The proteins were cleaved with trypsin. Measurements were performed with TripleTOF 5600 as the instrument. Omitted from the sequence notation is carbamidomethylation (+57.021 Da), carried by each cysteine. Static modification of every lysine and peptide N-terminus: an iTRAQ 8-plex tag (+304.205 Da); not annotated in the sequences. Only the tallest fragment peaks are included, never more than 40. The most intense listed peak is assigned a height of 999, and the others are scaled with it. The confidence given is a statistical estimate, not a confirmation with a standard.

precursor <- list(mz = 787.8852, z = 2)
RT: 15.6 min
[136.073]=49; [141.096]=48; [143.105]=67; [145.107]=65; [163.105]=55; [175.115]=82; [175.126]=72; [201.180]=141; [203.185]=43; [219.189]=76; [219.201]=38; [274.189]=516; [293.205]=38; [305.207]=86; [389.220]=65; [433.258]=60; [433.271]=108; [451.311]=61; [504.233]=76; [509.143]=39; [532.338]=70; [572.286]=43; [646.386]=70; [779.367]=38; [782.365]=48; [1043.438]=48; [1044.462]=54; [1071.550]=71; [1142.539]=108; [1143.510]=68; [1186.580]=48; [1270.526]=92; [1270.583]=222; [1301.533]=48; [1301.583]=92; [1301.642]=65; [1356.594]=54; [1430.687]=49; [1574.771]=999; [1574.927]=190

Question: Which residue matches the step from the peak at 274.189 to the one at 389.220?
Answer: Delta = 115.031; match: aspartate (D) (residue mass 115.027).

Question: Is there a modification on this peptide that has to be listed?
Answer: Modifications to report: none.

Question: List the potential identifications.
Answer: QVNFYDDDVR
How sure: confident, 99%

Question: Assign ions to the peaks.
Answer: y2 = 274.189; y3 = 389.220; y4 = 504.233; y8 = 1043.438; b1 = 433.271; b2 = 532.338; b3 = 646.386; b6 = 1071.550; b7 = 1186.580; b8 = 1301.583; parent-NH3²⁺ = 779.367; parent = 1574.771; Y immonium = 136.073